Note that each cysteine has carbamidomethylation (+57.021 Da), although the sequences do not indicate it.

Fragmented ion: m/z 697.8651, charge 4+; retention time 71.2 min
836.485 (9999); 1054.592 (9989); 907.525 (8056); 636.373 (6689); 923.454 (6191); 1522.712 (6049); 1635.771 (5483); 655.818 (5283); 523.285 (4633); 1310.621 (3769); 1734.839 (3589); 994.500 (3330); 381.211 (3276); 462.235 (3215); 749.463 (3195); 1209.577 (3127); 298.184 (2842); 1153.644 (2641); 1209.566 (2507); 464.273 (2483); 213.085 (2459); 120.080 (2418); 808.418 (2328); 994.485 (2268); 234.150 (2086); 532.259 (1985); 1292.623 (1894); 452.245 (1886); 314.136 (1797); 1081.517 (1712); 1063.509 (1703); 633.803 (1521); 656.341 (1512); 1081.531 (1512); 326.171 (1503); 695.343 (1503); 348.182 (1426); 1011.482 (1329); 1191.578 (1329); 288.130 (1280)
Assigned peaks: 381.211 (y3), 452.245 (y4), 523.285 (y5), 636.373 (y6), 749.463 (y7), 836.485 (y8), 907.525 (y9), 1054.592 (y10), 1153.644 (y11), 464.273 (b4), 695.343 (b6), 808.418 (b7), 923.454 (b8), 462.235 (b8 2+), 994.485 (b9), 1081.517 (b10), 1209.577 (b11), 1310.621 (b12), 655.818 (b12 2+), 1522.712 (b14), 1635.771 (b15), 1734.839 (b16), 1063.509 (b10-H2O), 532.259 (b10-H2O 2+), 1191.578 (b11-H2O), 1292.623 (b12-H2O), 1011.482 (b19-H2O 2+), 213.085 (internal PD), 314.136 (internal TPD), 326.171 (internal PDI), 120.080 (imm F)
Likeliest peptide: RGIHCAIDASQTPDIVFASILAAFSK
Chance of being right: 0.99
PTMs: only the fixed ones | Chemical formula: C124H198N34O37S | Matched intensity: 86% | Cleavages seen: 18 of 25 | Precursor neutral mass: 2787.431 Da | Order taken from the database: R1-H4, C5-A6, P13-D14, F24-K26

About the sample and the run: enzyme=trypsin.